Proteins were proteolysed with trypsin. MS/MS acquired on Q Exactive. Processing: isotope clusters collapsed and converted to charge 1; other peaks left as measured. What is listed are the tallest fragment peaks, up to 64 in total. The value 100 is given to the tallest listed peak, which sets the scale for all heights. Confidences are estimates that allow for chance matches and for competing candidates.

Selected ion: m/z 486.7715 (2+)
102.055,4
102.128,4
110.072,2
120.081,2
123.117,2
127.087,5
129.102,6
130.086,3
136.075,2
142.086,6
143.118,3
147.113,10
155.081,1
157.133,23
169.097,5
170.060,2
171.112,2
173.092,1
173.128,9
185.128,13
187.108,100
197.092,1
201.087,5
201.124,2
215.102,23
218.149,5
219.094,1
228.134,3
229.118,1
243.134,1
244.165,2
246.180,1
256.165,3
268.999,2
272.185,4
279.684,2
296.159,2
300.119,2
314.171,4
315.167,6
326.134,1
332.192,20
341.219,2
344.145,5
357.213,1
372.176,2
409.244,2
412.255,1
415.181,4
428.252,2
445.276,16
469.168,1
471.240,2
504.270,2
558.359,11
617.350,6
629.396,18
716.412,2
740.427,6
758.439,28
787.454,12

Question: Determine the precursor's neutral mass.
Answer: 971.528 Da, obtained as 2 × (m/z − 1.00728).

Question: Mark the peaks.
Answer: 147.11 [y1], 218.15 [y2], 332.19 [y3], 445.28 [y4], 558.36 [y5], 279.68 [y5²⁺], 629.40 [y6], 758.44 [y7], 215.10 [b2], 344.15 [b3], 415.18 [b4], 129.10 [y1-H2O], 130.09 [y1-NH3], 201.12 [y2-NH3], 315.17 [y3-NH3], 428.25 [y4-NH3], 740.43 [y7-H2O], 197.09 [b2-H2O], 326.13 [b3-H2O], 187.11 [a2], 157.13 [internal AL-CO], 173.09 [internal EA-CO], 185.13 [internal AL], 201.09 [internal EA], 228.13 [internal LN], 229.12 [internal VE], 296.16 [internal EAL-H2O], 314.17 [internal EAL], 341.22 [internal LLN], 412.26 [internal ALLN], 102.06 [E immonium]

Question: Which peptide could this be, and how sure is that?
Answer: DVEALLNAK (near certain)

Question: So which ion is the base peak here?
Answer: mz=187.108; ion=a2; description=the first 2 residues (DV), charge 1+, minus CO

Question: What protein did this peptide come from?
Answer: Lamin-B1 isoform X1 (lmnb1, A0AC58GIK1), residues 138 to 146.

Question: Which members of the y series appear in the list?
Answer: y1, y2, y3, y4, y5, y6 and y7.